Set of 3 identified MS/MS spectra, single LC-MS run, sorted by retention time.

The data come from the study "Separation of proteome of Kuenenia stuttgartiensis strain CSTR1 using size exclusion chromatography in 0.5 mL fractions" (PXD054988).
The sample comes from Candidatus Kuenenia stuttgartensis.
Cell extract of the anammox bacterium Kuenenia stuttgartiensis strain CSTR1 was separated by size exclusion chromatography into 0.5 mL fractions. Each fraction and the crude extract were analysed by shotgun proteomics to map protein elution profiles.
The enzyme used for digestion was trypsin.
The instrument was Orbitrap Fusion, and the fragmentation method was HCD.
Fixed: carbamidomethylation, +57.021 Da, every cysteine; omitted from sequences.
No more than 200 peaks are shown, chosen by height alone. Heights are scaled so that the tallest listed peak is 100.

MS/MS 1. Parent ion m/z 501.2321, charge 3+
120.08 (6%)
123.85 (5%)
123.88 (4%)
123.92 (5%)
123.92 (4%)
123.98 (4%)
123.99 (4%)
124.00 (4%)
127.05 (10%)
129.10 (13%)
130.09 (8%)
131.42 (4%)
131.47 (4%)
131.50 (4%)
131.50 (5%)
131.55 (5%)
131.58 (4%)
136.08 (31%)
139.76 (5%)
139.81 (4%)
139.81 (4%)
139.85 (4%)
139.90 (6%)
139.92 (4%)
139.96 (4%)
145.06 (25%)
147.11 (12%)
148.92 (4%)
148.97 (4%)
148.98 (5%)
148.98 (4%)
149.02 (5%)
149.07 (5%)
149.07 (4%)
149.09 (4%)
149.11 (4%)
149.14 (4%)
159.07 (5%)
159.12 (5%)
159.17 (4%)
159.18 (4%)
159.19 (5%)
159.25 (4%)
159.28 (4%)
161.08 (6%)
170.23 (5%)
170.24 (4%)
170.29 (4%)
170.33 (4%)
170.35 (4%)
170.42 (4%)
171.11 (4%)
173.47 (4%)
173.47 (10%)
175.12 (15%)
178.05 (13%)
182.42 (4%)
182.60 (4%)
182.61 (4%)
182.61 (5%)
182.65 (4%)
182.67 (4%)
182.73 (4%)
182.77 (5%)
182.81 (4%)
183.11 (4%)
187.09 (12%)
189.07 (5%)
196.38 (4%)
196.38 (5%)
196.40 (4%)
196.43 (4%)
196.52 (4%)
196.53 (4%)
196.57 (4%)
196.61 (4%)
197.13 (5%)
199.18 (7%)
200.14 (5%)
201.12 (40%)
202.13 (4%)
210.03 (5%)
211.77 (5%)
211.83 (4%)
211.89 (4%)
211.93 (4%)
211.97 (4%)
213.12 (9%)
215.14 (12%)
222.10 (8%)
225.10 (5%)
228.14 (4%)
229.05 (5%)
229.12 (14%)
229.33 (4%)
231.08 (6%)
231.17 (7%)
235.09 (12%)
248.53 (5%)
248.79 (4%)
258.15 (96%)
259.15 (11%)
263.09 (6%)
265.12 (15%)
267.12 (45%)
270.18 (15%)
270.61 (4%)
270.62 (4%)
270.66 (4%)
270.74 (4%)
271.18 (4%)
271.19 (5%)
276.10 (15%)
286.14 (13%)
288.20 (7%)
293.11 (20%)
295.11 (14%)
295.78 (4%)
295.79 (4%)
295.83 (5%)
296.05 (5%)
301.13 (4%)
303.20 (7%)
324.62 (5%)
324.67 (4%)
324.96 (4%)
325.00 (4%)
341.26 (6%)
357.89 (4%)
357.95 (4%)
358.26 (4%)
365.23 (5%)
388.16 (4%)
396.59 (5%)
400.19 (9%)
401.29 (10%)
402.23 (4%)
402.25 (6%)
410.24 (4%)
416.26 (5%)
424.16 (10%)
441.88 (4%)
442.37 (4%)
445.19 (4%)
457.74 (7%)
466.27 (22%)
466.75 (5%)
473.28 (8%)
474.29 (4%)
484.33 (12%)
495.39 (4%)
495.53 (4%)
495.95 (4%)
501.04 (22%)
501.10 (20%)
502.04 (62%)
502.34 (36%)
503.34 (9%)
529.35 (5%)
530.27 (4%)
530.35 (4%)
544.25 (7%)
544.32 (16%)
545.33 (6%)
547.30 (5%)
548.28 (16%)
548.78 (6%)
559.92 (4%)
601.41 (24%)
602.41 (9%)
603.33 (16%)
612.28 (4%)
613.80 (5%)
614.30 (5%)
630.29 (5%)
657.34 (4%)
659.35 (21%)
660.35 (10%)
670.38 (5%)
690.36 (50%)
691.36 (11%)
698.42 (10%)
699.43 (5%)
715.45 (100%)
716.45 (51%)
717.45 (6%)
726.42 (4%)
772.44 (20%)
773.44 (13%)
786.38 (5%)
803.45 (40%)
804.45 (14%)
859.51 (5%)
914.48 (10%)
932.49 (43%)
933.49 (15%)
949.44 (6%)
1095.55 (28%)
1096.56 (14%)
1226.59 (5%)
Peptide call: SGMMYEISHYGVK - 0.99
Cleavages seen: 10 of 12; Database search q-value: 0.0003; Order not fixed by the main ion series: S1-G2, G11-V12
Fragment ions: 127.05 is b2-H2O, 129.10 is y1-H2O, 130.09 is y1-NH3, 136.08 is imm(Y), 145.06 is b2, 147.11 is y1, 276.10 is b3, 303.20 is y3, 388.16 is internal SHY, 402.23 is y7++, 424.16 is internal MYE, 445.19 is internal SHYG, 457.74 is y8-H2O++, 466.27 is y4, 466.75 is y8++, 548.28 is y9++, 548.78 is y9++ isotope, 603.33 is y5, 613.80 is y10++, 614.30 is y10++ isotope, 690.36 is y6, 691.36 is y6 isotope, 803.45 is y7, 804.45 is y7 isotope, 914.48 is y8-H2O, 932.49 is y8, 933.49 is y8 isotope, 1095.55 is y9, 1096.56 is y9 isotope, 1226.59 is y10

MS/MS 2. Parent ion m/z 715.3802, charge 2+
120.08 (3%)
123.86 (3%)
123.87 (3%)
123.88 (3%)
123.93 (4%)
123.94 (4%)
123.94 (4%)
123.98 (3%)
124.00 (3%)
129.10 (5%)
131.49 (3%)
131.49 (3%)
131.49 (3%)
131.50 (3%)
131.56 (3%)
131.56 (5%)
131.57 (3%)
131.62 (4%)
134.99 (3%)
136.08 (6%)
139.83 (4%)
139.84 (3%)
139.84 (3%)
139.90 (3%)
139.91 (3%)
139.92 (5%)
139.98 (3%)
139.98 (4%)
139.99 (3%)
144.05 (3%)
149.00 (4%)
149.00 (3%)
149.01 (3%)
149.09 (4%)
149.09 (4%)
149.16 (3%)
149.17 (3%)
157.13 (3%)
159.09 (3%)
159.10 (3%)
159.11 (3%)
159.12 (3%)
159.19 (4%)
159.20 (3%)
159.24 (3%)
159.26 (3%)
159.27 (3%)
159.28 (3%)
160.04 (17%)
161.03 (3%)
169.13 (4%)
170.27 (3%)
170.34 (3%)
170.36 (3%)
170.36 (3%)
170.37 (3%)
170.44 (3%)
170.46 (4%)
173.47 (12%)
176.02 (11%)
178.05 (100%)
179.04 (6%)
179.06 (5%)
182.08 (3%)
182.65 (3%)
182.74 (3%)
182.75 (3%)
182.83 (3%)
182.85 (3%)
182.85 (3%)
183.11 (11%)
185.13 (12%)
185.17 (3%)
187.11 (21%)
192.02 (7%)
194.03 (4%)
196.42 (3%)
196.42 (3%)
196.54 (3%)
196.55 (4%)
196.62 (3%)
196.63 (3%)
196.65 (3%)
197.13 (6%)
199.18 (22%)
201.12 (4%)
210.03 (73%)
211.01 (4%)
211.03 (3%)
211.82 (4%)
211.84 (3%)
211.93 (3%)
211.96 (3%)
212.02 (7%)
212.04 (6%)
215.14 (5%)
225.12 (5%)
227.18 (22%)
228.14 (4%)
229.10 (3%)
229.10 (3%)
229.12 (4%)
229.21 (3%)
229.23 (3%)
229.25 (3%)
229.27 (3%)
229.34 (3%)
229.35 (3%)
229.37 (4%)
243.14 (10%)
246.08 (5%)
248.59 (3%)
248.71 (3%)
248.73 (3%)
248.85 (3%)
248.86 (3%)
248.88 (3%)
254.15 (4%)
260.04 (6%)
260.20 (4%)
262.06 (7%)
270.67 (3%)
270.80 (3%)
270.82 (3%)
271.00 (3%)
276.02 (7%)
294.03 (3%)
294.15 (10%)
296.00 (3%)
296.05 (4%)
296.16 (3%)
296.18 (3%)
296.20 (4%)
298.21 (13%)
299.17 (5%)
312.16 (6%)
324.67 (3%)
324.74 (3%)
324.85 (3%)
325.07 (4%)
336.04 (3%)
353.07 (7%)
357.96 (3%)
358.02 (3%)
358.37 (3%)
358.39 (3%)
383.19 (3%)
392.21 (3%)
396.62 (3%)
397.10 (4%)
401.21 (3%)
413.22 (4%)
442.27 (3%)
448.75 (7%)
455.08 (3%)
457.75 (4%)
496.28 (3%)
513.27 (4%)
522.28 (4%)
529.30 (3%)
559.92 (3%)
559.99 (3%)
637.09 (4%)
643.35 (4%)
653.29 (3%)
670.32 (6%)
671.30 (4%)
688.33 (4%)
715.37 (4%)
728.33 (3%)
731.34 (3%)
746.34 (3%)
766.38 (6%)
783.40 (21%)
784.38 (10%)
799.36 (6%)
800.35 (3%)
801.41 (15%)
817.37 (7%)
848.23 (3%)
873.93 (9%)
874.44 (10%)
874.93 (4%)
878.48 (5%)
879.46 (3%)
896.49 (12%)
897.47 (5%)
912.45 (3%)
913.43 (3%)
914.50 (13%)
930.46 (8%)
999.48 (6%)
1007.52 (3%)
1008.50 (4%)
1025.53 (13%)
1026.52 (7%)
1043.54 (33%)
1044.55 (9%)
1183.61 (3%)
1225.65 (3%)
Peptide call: ILAGSNSGTLEISAP - 0.99
Cleavages seen: 8 of 14; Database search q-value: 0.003; Order not fixed by the main ion series: G4-S5, N6-S7, G8-T9, I12-S13, A14-P15
Fragment ions: 187.11 is y2, 199.18 is a2, 227.18 is b2, 298.21 is b3, 442.27 is b5, 643.35 is b7, 783.40 is b9-H2O, 784.38 is b9-NH3, 801.41 is b9, 896.49 is b10-H2O, 897.47 is b10-NH3, 914.50 is b10, 1025.53 is b11-H2O, 1026.52 is b11-NH3, 1043.54 is b11, 1044.55 is b11 isotope, 1225.65 is b13-H2O

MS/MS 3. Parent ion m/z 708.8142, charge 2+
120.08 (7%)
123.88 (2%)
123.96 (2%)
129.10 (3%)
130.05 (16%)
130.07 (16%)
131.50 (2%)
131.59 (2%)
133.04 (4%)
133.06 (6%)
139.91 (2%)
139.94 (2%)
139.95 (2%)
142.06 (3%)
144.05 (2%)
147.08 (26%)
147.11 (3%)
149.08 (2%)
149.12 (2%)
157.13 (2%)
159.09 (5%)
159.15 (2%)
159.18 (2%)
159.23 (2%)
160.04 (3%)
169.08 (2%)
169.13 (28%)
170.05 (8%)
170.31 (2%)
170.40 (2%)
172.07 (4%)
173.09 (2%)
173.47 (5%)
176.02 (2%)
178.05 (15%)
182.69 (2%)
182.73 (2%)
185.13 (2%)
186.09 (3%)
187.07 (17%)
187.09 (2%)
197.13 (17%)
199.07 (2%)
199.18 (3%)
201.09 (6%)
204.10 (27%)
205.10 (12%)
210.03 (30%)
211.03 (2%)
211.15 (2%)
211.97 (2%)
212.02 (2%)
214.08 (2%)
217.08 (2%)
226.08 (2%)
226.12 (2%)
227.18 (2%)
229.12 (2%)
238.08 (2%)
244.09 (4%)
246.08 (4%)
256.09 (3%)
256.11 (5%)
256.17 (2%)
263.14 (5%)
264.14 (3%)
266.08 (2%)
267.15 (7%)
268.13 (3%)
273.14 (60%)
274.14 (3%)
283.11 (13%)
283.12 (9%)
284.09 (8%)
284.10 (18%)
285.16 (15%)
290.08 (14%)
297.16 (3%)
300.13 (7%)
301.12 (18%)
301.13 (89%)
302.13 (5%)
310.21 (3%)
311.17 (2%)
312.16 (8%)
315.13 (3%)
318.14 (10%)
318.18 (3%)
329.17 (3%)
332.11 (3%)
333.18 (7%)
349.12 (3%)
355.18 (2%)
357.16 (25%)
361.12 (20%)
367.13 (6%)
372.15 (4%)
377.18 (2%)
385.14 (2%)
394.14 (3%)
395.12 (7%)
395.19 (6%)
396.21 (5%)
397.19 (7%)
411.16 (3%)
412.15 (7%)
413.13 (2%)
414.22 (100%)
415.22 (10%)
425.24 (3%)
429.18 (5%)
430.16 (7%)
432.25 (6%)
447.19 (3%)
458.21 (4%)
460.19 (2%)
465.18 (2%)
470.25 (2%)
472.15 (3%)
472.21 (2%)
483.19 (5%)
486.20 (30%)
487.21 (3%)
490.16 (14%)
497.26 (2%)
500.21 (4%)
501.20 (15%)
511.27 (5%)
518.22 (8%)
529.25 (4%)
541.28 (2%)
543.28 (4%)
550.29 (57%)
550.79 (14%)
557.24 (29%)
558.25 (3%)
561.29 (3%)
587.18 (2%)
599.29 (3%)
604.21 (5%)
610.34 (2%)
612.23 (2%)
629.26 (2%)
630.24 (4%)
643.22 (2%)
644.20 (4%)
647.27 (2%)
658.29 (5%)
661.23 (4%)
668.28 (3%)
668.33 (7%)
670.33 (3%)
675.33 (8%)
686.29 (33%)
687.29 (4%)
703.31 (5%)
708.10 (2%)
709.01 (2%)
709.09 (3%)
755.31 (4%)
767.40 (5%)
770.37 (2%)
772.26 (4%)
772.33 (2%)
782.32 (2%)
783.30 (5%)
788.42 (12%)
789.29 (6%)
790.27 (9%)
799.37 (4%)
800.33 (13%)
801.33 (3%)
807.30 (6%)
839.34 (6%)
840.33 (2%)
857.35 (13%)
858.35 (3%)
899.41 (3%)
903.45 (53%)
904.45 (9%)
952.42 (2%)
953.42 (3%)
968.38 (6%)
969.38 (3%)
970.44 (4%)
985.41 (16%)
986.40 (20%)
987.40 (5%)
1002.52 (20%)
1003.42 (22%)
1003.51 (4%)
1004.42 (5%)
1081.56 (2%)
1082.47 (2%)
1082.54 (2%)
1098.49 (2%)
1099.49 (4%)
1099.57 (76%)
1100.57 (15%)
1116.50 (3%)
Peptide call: NWLPVCEAENGQ - 0.99
Cleavages seen: 10 of 11; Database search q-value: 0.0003; Order not fixed by the main ion series: N1-W2
Fragment ions: 130.05 is y1-NH3, 133.04 is imm(C(cam)), 147.08 is y1, 159.09 is imm(W), 169.13 is internal PV-CO, 172.07 is internal NG, 173.09 is internal EA-CO, 186.09 is y2-H2O, 187.07 is y2-NH3, 197.13 is internal PV, 201.09 is internal EA, 204.10 is y2, 211.15 is internal LP, 226.08 is internal EN-H2O, 244.09 is internal EN, 273.14 is a2, 274.14 is a2 isotope, 283.12 is b2-H2O, 284.10 is b2-NH3, 290.08 is internal CE, 300.13 is y3-H2O, 301.12 is y3-NH3, 301.13 is b2, 302.13 is b2 isotope, 310.21 is internal LPV, 315.13 is internal AEN, 318.14 is y3, 357.16 is internal PVC, 361.12 is internal CEA, 372.15 is internal AENG, 396.21 is b3-H2O, 397.19 is b3-NH3, 414.22 is b3, 415.22 is b3 isotope, 429.18 is y4-H2O, 430.16 is y4-NH3, 447.19 is y4, 460.19 is internal VCEA, 470.25 is internal LPVC, 486.20 is internal PVCE, 487.21 is internal PVCE isotope, 490.16 is internal CEAE, 500.21 is y5-H2O, 501.20 is y5-NH3, 511.27 is b4, 518.22 is y5, 557.24 is internal PVCEA, 558.25 is internal PVCEA isotope, 610.34 is b5, 629.26 is y6-H2O, 630.24 is y6-NH3, 647.27 is y6, 686.29 is internal PVCEAE, 687.29 is internal PVCEAE isotope, 770.37 is b6, 789.29 is y7-H2O, 790.27 is y7-NH3, 807.30 is y7, 899.41 is b7, 953.42 is b8-NH3, 985.41 is y9-H2O, 986.40 is y9-NH3, 987.40 is y9-NH3 isotope, 1003.42 is y9, 1004.42 is y9 isotope, 1082.47 is b9-NH3, 1098.49 is y10-H2O, 1099.49 is b9, 1116.50 is y10